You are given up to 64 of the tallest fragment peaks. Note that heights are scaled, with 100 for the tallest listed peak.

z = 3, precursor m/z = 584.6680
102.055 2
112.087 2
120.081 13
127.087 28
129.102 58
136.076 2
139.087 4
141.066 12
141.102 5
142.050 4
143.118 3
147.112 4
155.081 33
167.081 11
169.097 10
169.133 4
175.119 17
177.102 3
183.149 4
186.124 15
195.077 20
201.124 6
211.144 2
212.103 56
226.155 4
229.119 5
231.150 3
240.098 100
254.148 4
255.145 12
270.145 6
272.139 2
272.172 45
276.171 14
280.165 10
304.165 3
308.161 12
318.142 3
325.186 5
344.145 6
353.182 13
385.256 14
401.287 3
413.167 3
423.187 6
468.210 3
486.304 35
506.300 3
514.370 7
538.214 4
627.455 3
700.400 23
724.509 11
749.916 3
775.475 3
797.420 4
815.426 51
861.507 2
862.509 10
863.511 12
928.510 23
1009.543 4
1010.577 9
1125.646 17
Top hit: (+57.02)-GPVSTKPGSC(+57.02)PIILIR - 55%; GPVSTK(+57.02)PGSC(+57.02)PIILIR - 20%
Peak annotations (first sequence): 112.087 [immonium R-17]; 175.119 [y1]; 212.103 [b2]; 401.287 [y3]; 514.370 [y4]; 627.455 [y5]; 724.509 [y6]; 1010.577 [y9-18]; 1125.646 [y10]

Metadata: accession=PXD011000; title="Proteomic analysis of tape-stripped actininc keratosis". Taxon: Homo sapiens. Sample conditions: material: skin stratum corneum (tape strip); clinical group: actinic keratosis lesion. Digestion of the proteins employed trypsin. Note that the data were acquired on Q Exactive with HCD fragmentation.